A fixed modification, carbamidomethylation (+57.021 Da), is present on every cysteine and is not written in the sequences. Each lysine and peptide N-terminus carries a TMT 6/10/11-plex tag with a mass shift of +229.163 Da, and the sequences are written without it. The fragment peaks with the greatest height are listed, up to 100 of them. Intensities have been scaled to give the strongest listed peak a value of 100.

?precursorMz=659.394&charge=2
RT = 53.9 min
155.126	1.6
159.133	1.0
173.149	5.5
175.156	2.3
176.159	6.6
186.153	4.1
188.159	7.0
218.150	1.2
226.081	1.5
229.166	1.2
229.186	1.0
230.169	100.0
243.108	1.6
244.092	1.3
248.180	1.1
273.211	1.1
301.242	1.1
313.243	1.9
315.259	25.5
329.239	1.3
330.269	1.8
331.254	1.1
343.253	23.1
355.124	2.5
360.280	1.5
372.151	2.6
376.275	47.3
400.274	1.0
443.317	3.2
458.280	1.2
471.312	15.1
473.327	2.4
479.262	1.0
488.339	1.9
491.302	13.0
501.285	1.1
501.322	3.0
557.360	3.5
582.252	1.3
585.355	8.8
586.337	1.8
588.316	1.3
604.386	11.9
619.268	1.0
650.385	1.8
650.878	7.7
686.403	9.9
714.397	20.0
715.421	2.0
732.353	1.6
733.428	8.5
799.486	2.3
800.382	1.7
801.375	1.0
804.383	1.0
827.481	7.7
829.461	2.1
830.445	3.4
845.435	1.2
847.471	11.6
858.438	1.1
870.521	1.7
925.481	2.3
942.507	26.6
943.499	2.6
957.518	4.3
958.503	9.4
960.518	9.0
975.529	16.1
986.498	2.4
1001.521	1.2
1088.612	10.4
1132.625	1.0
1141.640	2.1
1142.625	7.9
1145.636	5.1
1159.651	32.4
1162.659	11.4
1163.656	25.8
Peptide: IQNELDK
Probability correct: 0.99
Formula: C52[13C]8H102N12[15N]2O18; Calculated mass: 1316.7706 Da; Matched intensity: 69%; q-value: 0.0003; Taxon: Drosophila melanogaster; Residues the ladder does not order: none
Peak identities:
  230.17 whole tag
  376.28 y1
  942.51 b6
  315.26 a1
  343.25 b1
  714.40 b4
  975.53 y6
  471.31 b2
  491.30 y2
  604.39 y3
  847.47 y5
  686.40 a4
  958.50 y6-NH3
  585.36 b3
  733.43 y4
  827.48 b5
  650.88 parent-NH3 2+
  957.52 y6-H2O
  557.36 a3
  830.45 y5-NH3
  443.32 a2
  372.15 int(QNE)
  925.48 b6-NH3
  799.49 a5
  829.46 y5-H2O
  715.42 y4-H2O
  650.39 parent-H2O 2+
  243.11 int(QN)
  226.08 int(NE-H2O)
  244.09 int(NE)
  479.26 y6-H2O 2+

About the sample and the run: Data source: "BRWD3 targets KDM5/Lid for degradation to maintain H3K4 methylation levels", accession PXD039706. Sample species: Drosophila melanogaster. Enzyme used for proteolysis: trypsin. Acquired on Orbitrap Fusion with HCD.